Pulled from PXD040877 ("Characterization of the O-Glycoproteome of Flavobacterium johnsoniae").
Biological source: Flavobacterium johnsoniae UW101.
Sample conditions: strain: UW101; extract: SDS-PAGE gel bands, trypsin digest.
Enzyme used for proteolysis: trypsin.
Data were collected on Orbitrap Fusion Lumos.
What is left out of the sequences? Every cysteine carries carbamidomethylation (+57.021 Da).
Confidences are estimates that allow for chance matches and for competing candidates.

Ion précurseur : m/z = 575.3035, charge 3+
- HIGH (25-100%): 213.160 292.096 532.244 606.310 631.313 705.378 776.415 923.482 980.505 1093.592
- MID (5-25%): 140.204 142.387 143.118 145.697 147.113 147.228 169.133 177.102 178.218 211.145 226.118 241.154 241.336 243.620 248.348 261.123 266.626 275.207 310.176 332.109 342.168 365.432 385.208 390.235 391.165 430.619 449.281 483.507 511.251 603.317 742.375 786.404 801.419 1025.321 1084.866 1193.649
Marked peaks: 147.113 y1, 275.207 y2, 390.235 y3, 606.310 y5, 705.378 y6, 776.415 y7, 923.482 y8, 980.505 y9, 1093.592 y10, 742.375 y14^2, 241.154 b2, 385.208 b4, 532.244 b5, 631.313 b6, 801.419 b8, 310.176 b3-18, 213.160 a2, 603.317 a6, 292.096 int SGM(ox), 332.109 int TDD, 391.165 int SGM(ox)V
Assignment: (+26)-TISGM(ox)VLGFAVTDDKK
ID confidence: good
Modified residues: an acetaldehyde adduct on the N-terminus and oxidation on M5; Explained intensity: 72%; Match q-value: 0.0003; From protein: PKD domain containing protein (Fjoh_1410, A5FK25); Position in protein: 279-294; Species: Flavobacterium johnsoniae